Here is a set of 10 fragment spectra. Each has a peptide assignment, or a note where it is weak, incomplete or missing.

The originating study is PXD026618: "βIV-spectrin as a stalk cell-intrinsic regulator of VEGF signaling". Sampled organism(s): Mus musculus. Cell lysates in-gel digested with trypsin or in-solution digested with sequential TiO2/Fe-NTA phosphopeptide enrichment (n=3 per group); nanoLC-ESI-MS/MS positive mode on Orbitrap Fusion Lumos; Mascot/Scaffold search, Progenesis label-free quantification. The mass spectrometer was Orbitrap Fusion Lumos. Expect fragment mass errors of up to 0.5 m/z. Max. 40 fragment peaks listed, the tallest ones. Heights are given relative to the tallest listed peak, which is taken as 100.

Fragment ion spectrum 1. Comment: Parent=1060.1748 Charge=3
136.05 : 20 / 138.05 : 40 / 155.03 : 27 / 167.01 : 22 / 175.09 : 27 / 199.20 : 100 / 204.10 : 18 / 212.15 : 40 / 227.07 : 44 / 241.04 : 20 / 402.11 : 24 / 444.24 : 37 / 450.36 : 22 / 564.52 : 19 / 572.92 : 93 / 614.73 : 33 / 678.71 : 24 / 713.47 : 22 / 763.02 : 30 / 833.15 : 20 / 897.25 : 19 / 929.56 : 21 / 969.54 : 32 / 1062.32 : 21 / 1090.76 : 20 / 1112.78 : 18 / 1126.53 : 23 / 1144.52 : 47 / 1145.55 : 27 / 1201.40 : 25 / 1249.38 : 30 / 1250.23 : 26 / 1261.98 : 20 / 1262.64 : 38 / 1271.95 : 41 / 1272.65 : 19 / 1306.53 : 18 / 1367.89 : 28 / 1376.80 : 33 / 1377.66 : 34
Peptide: not identified

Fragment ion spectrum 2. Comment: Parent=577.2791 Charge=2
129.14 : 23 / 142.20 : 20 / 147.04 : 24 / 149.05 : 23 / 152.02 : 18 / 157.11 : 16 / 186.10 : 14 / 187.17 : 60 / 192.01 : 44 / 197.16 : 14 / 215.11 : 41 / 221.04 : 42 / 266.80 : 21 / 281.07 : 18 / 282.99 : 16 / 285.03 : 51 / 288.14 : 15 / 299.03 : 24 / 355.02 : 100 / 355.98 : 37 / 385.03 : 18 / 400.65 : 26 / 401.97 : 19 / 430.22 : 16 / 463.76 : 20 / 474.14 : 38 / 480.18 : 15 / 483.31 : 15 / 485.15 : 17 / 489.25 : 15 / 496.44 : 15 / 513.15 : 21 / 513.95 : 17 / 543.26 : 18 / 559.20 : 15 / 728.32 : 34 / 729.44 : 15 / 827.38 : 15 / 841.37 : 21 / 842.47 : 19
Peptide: ITIGQS(+79.97)PTEK
Probability correct: 98%
Identified fragments:
| m/z | ion |
|---|---|
| 129.14 | y1-H2O |
| 147.04 | y1 |
| 187.17 | a2 |
| 197.16 | b2-H2O |
| 215.11 | b2 |
| 385.03 | b4 or y6++ |
| 474.14 | y4 |
| 513.15 | b5 |
| 543.26 | y5-H3PO4 |
| 728.32 | y7-H3PO4 |
| 729.44 | y7-H3PO4 13C |
| 841.37 | y8-H3PO4 |

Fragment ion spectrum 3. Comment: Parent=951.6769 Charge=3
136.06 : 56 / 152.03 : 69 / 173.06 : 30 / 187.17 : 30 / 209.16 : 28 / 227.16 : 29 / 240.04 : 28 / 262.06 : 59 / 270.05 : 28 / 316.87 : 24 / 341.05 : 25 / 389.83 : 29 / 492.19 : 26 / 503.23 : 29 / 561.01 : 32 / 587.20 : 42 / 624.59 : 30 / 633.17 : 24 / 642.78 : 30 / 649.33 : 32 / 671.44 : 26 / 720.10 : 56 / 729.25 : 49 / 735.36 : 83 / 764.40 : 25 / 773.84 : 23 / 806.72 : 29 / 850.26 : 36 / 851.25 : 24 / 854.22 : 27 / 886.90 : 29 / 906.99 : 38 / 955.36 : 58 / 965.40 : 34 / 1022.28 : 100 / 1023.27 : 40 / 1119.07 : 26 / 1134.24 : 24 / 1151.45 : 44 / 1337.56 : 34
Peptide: no confident match

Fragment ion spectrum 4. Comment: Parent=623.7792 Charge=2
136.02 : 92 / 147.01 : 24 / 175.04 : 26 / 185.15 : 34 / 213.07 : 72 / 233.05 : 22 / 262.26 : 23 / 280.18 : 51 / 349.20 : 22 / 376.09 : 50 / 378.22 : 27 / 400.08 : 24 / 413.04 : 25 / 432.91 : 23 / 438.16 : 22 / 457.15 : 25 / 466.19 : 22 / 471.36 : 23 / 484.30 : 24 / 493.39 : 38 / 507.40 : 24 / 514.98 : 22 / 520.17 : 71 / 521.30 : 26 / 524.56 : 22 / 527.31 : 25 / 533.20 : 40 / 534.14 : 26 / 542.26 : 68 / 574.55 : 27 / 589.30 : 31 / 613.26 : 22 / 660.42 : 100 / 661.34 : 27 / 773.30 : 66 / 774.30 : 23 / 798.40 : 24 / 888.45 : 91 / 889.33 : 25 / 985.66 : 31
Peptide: YPDIAS(+79.97)PTFR
Probability correct: 99%
Identified fragments:
| m/z | ion |
|---|---|
| 175.04 | y1 |
| 233.05 | a2 |
| 376.09 | b3 |
| 520.17 | y4 |
| 521.30 | y4 13C |
| 542.26 | y9++ or b5-H2O |
| 589.30 | y5-H3PO4 |
| 660.42 | y6-H3PO4 |
| 661.34 | y6-H3PO4 13C |
| 773.30 | y7-H3PO4 |
| 774.30 | y7-H3PO4 13C |
| 888.45 | y8-H3PO4 |
| 889.33 | y8-H3PO4 13C |

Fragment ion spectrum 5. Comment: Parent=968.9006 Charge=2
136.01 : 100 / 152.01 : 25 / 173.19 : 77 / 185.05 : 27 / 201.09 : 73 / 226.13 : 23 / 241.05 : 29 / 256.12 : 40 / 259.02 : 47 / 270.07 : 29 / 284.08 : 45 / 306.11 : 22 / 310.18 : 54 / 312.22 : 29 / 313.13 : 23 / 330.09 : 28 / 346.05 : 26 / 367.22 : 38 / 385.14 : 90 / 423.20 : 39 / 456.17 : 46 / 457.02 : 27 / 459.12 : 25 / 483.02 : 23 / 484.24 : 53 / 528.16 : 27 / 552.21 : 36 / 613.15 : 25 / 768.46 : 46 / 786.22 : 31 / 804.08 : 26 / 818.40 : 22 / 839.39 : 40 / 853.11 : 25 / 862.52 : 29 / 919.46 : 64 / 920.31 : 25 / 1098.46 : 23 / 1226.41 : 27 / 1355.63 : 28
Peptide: SLS(+79.97)DVEEEEASEELYK
Probability correct: 85%
Other contenders: S(+79.97)LSDVEEEEASEELYK, probability 10%
Identified fragments, taking the likeliest candidate:
| m/z | ion |
|---|---|
| 136.01 | Y immonium |
| 173.19 | a2 |
| 201.09 | b2 |
| 270.07 | b3-H3PO4 |
| 310.18 | y2 |
| 385.14 | b4-H3PO4 |
| 423.20 | y3 |
| 483.02 | b4 |
| 484.24 | b5-H3PO4 |
| 552.21 | y4 |
| 613.15 | b6-H3PO4 |
| 768.46 | y6 |
| 839.39 | y7 |
| 919.46 | precursor-H3PO4++ |
| 1098.46 | b9 |
| 1226.41 | y10 |
| 1355.63 | y11 |

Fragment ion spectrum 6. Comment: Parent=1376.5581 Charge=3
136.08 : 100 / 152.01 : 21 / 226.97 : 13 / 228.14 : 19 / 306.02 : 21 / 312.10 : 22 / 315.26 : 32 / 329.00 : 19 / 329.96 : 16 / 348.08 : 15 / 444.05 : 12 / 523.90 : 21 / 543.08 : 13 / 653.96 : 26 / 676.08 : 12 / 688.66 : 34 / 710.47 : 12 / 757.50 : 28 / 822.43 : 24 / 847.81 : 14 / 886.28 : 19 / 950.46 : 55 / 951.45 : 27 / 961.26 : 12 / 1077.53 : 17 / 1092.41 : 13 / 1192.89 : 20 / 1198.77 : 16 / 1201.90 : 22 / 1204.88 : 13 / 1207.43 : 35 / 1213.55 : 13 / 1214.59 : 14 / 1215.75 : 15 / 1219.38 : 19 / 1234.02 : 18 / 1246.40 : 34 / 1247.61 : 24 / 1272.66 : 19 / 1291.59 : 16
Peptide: none found

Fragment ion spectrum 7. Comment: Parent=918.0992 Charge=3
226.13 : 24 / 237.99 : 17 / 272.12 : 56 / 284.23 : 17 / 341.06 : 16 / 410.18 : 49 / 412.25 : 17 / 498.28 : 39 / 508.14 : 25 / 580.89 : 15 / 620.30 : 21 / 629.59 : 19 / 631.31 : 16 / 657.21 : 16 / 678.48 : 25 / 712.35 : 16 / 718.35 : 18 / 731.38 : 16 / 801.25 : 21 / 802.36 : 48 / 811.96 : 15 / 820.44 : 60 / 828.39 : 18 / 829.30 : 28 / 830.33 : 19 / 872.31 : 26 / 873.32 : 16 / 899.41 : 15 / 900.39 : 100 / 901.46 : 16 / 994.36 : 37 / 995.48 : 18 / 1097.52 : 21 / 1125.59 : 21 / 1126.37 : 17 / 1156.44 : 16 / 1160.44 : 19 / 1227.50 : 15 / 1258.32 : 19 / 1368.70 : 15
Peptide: not identified

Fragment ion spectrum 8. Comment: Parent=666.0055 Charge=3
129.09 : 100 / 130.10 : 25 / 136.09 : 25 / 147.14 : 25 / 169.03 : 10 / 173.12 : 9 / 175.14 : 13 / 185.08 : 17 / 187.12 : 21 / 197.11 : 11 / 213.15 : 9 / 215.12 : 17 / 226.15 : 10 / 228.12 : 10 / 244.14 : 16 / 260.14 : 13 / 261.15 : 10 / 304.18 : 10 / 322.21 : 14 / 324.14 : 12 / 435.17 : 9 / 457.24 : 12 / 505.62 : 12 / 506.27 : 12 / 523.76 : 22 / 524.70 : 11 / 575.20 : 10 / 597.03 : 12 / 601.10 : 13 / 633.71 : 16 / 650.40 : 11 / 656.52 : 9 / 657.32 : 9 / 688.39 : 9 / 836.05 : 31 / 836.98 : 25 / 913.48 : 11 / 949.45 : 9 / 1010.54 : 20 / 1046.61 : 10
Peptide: VKGEYEVT(+79.97)PPKLEGELK
Probability correct: 95%
Identified fragments:
| m/z | ion |
|---|---|
| 129.09 | y1-H2O |
| 136.09 | Y immonium |
| 147.14 | y1 |
| 228.12 | b2 |
| 260.14 | y2 |
| 457.24 | y8++ |
| 505.62 | y9++ |
| 575.20 | y5 |
| 633.71 | precursor-H3PO4+++ |
| 688.39 | y6 |
| 836.05 | y15-H3PO4++ |
| 913.48 | y8 |
| 949.45 | y16++ |
| 1010.54 | y9 |

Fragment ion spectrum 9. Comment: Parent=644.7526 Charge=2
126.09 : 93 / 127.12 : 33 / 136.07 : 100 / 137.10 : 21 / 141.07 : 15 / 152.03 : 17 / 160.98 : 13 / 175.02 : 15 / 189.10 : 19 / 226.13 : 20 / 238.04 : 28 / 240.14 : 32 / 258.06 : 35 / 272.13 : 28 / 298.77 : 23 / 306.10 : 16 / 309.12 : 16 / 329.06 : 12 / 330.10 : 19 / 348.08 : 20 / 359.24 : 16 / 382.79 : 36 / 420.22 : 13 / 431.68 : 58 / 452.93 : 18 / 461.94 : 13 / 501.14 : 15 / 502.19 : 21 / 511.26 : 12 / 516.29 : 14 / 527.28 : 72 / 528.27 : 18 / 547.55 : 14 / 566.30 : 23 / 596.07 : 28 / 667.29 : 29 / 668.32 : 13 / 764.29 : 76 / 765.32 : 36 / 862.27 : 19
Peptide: TSS(+79.97)APAS(+79.97)PASPR
Probability correct: 70%
Other contenders: TS(+79.97)SAPAS(+79.97)PASPR, probability 20%; T(+79.97)SSAPAS(+79.97)PASPR, probability 5%
Identified fragments, taking the likeliest candidate:
| m/z | ion |
|---|---|
| 175.02 | y1 |
| 189.10 | b2 |
| 258.06 | b3-H3PO4 |
| 272.13 | y2 |
| 298.77 | y6-H3PO4++ |
| 329.06 | b4-H3PO4 |
| 359.24 | y3 |
| 382.79 | y8-H3PO4++ |
| 431.68 | y8++ |
| 527.28 | y5 |
| 528.27 | y5 13C |
| 667.29 | y7-H3PO4 |
| 668.32 | y7-H3PO4 13C |
| 764.29 | y8-H3PO4 |
| 765.32 | y7 |
| 862.27 | y8 |

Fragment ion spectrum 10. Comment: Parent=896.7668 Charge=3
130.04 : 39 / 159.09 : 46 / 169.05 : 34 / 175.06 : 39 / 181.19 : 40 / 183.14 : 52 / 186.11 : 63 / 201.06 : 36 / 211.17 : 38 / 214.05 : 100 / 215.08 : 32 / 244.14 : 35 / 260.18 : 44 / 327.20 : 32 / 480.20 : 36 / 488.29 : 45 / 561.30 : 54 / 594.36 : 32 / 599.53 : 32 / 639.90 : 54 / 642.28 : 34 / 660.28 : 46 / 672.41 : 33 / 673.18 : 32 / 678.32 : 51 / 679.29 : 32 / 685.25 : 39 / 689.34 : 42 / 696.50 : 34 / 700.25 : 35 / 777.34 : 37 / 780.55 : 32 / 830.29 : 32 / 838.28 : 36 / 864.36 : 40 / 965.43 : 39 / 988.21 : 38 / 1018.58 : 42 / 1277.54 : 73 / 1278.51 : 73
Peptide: unknown